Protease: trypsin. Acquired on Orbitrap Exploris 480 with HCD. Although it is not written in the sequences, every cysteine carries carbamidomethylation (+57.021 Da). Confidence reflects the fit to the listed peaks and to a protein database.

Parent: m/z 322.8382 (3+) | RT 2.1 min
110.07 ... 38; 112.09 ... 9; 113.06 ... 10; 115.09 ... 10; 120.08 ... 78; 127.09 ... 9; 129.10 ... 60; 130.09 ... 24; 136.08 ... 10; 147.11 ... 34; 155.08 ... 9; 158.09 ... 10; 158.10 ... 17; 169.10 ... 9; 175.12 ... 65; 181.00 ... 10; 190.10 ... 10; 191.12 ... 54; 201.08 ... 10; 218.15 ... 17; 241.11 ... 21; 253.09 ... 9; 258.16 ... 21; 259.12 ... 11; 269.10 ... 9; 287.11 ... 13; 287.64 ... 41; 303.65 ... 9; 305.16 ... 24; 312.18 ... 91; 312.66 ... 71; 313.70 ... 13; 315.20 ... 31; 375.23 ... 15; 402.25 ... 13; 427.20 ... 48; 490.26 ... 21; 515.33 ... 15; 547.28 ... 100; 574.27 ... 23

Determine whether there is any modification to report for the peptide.
None to report.

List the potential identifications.
#1 HDKDGVPAK	98%

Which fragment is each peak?
110.07	immonium H
129.10	y1-18
130.09	y1-17
147.11	y1
158.10	y3^2
218.15	y2
253.09	b2
315.20	y3

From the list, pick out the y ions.
y1, y2 and y3.

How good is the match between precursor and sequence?
The deviation from the calculated m/z of 322.8383 is -0.3 ppm.